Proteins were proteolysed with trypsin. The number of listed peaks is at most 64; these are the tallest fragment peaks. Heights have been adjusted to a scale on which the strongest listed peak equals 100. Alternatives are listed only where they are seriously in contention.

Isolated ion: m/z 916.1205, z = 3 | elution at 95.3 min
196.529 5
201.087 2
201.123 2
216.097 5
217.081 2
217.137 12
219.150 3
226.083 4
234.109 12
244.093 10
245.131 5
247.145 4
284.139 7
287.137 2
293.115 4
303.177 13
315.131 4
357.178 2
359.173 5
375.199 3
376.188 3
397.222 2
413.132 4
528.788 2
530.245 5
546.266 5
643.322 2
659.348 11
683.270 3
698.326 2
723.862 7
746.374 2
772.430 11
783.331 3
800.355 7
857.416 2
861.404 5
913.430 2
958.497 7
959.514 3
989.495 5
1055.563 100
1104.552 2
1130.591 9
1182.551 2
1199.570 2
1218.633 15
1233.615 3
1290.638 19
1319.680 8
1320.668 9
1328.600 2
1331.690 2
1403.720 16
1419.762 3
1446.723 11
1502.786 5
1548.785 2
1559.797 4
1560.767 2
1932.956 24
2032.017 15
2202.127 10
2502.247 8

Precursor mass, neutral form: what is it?
Taking the proton mass 1.00728 off the m/z and then multiplying by 3 gives 2745.340 Da.

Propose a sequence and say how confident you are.
IMNEGGLVSDDIVIGMIKDELENNK
Confidence: 0.90

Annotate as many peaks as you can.
1932.956 y17; 1290.638 y11; 1403.720 y12; 2032.017 y18; 217.137 a2; 2202.127 y20; 244.093 int(EGG); 2502.247 y23; 861.404 y7; 245.131 b2; 989.495 y8; 359.173 b3; 1502.786 y13; 226.083 int(EGG-H2O); 1233.615 y10; 375.199 y3; 746.374 y6; 698.326 b7-NH3; 357.178 int(LEN)

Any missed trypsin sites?
1 missed: after K18.

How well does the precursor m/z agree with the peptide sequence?
Against the calculated m/z of 916.1261, the error is -6.1 ppm.